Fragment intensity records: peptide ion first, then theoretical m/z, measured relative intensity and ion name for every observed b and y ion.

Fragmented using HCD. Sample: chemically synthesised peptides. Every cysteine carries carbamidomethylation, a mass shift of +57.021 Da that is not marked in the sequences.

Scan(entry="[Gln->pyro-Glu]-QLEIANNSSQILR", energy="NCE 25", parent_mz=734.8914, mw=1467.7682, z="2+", peak_list=[(175.119,390,"y1"),(225.123,160,"b2"),(288.203,350,"y2"),(354.166,600,"b3"),(401.287,190,"y3"),(466.251,40,"y8^2"),(467.250,840,"b4"),(501.770,90,"y9^2"),(529.346,110,"y4"),(538.287,410,"b5"),(558.312,260,"y10^2"),(616.378,240,"y5"),(622.833,80,"y11^2"),(652.330,60,"b6"),(703.410,1000,"y6"),(766.373,160,"b7"),(817.453,390,"y7"),(853.405,130,"b8"),(931.496,840,"y8"),(1002.533,950,"y9"),(1115.617,60,"y10"),(1181.580,100,"b11")])

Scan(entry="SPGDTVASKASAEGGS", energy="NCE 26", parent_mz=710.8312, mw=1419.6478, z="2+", peak_list=[(106.050,60,"y1"),(163.071,80,"y2"),(185.092,280,"b2"),(220.093,90,"y3"),(242.114,180,"b3"),(349.135,210,"y4"),(357.140,630,"b4"),(420.173,140,"y5"),(458.188,320,"b5"),(501.249,20,"b11^2"),(507.205,120,"y6"),(536.767,30,"b12^2"),(557.257,480,"b6"),(578.242,110,"y7"),(601.288,470,"b13^2"),(618.789,30,"y14^2"),(628.294,330,"b7"),(629.799,260,"b14^2"),(658.310,410,"b15^2"),(667.315,690,"y15^2"),(706.337,220,"y8"),(715.326,100,"b8"),(793.369,480,"y9"),(843.421,90,"b9"),(864.406,1000,"y10"),(914.458,130,"b10"),(963.474,400,"y11"),(1001.490,100,"b11"),(1064.522,330,"y12"),(1072.527,150,"b12"),(1179.549,70,"y13"),(1201.570,140,"b13"),(1236.570,210,"y14"),(1258.591,30,"b14"),(1315.612,10,"b15")])

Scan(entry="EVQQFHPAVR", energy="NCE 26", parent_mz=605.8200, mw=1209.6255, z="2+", peak_list=[(175.119,150,"y1"),(229.118,60,"b2"),(274.187,40,"y2"),(345.224,60,"y3"),(357.177,130,"b3"),(363.706,20,"y6^2"),(427.735,60,"y7^2"),(442.277,1000,"y4"),(485.235,110,"b4"),(491.764,440,"y8^2"),(541.299,110,"y9^2"),(579.336,630,"y5"),(632.304,160,"b5"),(726.405,460,"y6"),(769.363,360,"b6"),(854.463,430,"y7"),(866.416,20,"b7"),(937.453,20,"b8"),(982.522,210,"y8"),(1036.521,90,"b9")])

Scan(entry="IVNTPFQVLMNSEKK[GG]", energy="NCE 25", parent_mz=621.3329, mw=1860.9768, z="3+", peak_list=[(213.160,580,"b2"),(261.156,120,"y1"),(327.203,80,"b3"),(389.251,70,"y2"),(425.708,50,"y6^2"),(428.250,120,"b4"),(482.250,60,"y7^2"),(518.293,50,"y3"),(531.784,60,"y8^2"),(605.325,210,"y4"),(717.874,650,"y11^2"),(719.368,510,"y5"),(768.398,370,"y12^2"),(800.430,220,"b7"),(801.421,100,"b14^2"),(825.419,1000,"y13^2"),(850.409,560,"y6"),(874.954,170,"y14^2"),(899.499,260,"b8"),(963.493,290,"y7"),(1012.583,60,"b9"),(1062.561,100,"y8"),(1434.741,50,"y11")])